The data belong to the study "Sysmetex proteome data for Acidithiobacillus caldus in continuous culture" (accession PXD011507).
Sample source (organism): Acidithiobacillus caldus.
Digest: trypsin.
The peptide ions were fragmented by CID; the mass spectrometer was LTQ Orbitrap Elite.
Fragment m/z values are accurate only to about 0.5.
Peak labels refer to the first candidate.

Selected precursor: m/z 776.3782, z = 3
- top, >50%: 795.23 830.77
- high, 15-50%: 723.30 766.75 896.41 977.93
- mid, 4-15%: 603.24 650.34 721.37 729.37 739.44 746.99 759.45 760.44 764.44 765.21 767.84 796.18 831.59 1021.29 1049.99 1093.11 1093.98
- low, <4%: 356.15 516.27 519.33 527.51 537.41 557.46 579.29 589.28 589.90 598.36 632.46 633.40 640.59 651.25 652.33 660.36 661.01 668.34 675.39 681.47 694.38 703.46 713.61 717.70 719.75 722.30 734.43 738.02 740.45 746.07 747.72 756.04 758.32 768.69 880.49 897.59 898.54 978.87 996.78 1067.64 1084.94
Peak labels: 795.23 [y14^2]; 830.77 [y15^2]; 896.41 [y16^2]; 766.75 [y13^2]; 977.93 [y17^2]; 729.37 [y20^3]; 1049.99 [y19^2]; 1021.29 [y18^2]; 721.37 [b8-H2O]; 650.34 [b7-H2O]; 1093.11 [y20^2]; 739.44 [b8]; 660.36 [y11^2]; 668.34 [b7]; 722.30 [b8-H2O iso1]; 356.15 [b5-H2O]; 651.25 [b7-H2O iso1]
Potential peptides:
* AASGSYMAGPDDIYVSPSQVRR, 0.99
Molecular formula: C99H155N29O34S
Error: +5.0 ppm
Intensity explained: 65%
Protein match: Transcription termination factor Rho (rho, A0A1E7YK92)
Observed mass: 2326.113 Da
Order not shown by the fragments: P10-D11, D12-R22